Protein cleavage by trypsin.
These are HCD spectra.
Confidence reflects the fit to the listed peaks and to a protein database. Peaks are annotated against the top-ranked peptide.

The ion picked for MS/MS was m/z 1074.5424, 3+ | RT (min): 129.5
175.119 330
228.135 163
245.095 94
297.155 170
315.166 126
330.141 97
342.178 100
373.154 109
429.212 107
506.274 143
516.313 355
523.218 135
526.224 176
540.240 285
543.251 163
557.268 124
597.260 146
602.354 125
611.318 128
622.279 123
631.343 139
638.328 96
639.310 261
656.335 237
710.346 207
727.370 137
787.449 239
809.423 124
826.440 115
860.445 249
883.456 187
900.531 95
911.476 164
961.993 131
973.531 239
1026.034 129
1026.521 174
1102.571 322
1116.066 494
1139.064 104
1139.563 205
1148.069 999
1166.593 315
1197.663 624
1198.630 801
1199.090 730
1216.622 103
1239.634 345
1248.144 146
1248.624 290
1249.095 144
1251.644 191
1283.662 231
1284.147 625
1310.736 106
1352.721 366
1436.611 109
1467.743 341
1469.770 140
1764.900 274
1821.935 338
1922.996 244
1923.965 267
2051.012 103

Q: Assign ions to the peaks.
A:
  175.12 y1 +R
  516.31 y4 +LLD
  631.34 y5 +D
  860.45 y7 +TQ
  973.53 y8 +L
  1102.57 y9 +E
  1239.63 y10 +H
  1352.72 y11 +L
  1467.74 y12 +D
  1764.90 y15 +PTV
  1821.94 y16 +G
  911.48 y16++
  1923.00 y17 +T
  961.99 y17++
  2051.01 y19 +GA
  1026.03 y19++
  1148.07 y21++ +PM[Oxidation]
  1248.14 y23++ +VT
  1283.66 y24++ +A
  228.14 b2 +IN
  315.17 b3 +S
  557.27 b6 +AGN
  656.34 b7 +V
  727.37 b8 +A
  826.44 b9 +V
  611.32 y10-H2O++
  1116.07 y21-CH4SO++
  1139.06 y21-H2O++
  1139.56 y21-NH3++
  1251.64 y24-CH4SO++
  297.16 b3-H2O
  540.24 b6-NH3
  638.33 b7-H2O
  639.31 b7-NH3
  710.35 b8-NH3
  809.42 b9-NH3
  245.10 int(PM[Oxidation])
  330.14 int(NSAG)
  342.18 int(AGNV)
  373.15 int(PM[Oxidation]GA)

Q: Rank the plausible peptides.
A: INSAGNVAVTPM[Oxidation]GATGPTVDLHELTQDLLDR
Est. probability: 99%
Lower-ranked matches: n/a
Probable second peptide in the scan: GEGTSNEYLPAEIPALPSFR (2+, m/z 1074.54): y4 506.27, y7 787.45, y8 900.53, y11 1197.66